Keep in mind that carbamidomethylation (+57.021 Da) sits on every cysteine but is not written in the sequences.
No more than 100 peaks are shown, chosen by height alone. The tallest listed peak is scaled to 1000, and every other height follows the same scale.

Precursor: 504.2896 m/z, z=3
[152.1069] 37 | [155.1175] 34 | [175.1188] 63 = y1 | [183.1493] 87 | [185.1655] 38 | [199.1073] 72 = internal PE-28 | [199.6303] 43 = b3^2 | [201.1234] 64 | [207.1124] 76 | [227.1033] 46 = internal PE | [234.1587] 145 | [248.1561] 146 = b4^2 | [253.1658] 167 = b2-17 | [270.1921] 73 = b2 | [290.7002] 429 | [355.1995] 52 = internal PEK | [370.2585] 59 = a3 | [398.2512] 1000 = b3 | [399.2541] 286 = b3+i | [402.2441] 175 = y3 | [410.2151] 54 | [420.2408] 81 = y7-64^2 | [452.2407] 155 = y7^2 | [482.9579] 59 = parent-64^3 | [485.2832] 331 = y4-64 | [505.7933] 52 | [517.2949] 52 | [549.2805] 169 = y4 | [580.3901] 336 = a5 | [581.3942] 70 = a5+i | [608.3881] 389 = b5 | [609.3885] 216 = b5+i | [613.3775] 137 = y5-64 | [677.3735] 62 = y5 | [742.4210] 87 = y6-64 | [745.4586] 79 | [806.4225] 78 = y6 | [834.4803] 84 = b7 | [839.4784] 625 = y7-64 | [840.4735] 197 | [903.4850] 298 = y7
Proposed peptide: IRQPIPEKM(+15.99)INR
Probability: 99%
Next best: none
Mods: oxidation on M9
Formula: C65H115N21O18S
Monoisotopic mass: 1509.8450 Da
Error: +1.3 ppm
Matched intensity: 80%
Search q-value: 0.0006
Order taken from the database: I1-R2, I10-N11

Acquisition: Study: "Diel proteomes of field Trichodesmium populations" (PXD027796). The peptides come from proteins digested with trypsin. The spectra were recorded on Q Exactive HF.